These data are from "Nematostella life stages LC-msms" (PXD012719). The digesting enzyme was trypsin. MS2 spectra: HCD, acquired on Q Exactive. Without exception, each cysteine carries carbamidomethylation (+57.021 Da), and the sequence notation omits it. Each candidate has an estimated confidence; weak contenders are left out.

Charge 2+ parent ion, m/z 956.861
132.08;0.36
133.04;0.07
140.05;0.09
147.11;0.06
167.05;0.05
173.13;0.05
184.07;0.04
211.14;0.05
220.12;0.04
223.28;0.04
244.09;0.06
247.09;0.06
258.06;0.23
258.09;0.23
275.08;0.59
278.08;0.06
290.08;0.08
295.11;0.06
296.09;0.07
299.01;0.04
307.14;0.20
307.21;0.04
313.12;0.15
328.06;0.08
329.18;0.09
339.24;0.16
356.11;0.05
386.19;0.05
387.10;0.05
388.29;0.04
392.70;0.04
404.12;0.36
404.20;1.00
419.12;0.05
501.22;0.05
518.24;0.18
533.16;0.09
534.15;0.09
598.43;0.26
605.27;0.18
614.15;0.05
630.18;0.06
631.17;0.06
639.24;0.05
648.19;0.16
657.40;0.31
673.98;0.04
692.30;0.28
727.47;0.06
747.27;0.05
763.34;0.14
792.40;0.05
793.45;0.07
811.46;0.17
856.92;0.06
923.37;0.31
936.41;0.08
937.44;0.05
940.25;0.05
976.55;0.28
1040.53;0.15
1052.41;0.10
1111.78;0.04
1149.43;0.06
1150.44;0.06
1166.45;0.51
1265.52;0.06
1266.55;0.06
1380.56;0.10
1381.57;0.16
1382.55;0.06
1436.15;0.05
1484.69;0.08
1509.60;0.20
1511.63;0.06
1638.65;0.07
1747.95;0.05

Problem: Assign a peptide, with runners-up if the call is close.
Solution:
1. NCEEDVNECASSNPCK, probability 0.99

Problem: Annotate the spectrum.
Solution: 147.11: y1, 307.14: y2, 404.20: y3, 518.24: y4, 605.27: y5, 692.30: y6, 763.34: y7, 923.37: y8, 1052.41: y9, 1166.45: y10, 1265.52: y11, 1380.56: y12, 1509.60: y13, 1638.65: y14, 275.08: b2, 404.12: b3, 533.16: b4, 648.19: b5, 747.27: b6, 386.19: y3-H2O, 501.22: y4-NH3, 1149.43: y10-NH3, 258.06: b2-NH3, 387.10: b3-NH3, 630.18: b5-H2O, 631.17: b5-NH3, 247.09: a2, 244.09: int NE, 258.09: int PC, 290.08: int CE, 534.15: int CEED, 133.04: imm(C(cam)), 1150.44: y10-NH3 M+1